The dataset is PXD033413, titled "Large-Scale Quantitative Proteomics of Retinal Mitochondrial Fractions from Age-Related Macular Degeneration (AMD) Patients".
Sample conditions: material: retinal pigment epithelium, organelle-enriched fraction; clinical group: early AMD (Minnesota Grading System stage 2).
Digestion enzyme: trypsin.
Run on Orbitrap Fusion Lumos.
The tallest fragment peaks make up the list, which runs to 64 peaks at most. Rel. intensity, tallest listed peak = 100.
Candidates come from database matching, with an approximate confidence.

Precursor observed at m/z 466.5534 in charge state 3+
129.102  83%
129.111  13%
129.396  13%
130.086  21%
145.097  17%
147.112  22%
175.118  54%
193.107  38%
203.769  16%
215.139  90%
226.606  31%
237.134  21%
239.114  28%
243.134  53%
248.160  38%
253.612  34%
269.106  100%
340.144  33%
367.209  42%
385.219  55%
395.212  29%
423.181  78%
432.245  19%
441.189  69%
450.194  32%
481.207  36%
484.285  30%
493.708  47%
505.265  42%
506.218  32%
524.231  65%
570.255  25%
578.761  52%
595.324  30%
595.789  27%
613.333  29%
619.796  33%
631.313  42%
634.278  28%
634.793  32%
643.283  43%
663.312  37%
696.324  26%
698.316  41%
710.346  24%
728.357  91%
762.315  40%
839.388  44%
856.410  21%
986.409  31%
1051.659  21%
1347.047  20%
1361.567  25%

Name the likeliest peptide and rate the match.
HMATTQDEVHTK
Reliability: near certain, 99%

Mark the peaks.
269.106 b2+
728.357 y6+
129.102 y1-H2O+
423.181 b4-H2O+
441.189 b4+
524.231 b5-H2O+
385.219 y3+
839.388 y7-NH3+
367.209 y3-H2O+
248.160 y2+
340.144 b3+
595.324 y5-H2O+
484.285 y4+
613.333 y5+
710.346 y6-H2O+
147.112 y1+
130.086 y1-NH3+
856.410 y7+

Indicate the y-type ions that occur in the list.
y1, y2, y3, y4, y5, y6 and y7.

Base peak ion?
The peak at m/z 269.106 is the ion b2+, which here means the first 2 residues (HM), charge 1+.